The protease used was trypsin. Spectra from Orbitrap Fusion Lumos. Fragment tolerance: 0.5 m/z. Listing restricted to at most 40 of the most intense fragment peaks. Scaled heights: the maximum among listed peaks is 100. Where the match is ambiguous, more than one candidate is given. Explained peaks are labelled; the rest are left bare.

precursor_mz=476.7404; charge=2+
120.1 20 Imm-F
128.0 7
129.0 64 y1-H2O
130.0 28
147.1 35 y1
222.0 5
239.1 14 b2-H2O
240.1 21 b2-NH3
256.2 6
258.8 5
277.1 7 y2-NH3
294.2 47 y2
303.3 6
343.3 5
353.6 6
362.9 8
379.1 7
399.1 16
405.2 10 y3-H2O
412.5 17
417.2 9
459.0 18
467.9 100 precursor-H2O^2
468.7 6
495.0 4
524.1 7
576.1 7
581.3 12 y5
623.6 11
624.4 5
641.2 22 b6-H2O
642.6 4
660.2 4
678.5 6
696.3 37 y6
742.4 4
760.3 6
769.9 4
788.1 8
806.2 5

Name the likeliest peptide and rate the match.
QKDGTEFK (prob. 99%)

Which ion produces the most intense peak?
m/z 467.9 represents precursor-H2O^2, namely the whole peptide after loss of water.

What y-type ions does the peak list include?
y1, y2, y5 and y6.

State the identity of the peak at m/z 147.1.
m/z 147.1 = y1; the last residue (K), charge 1+.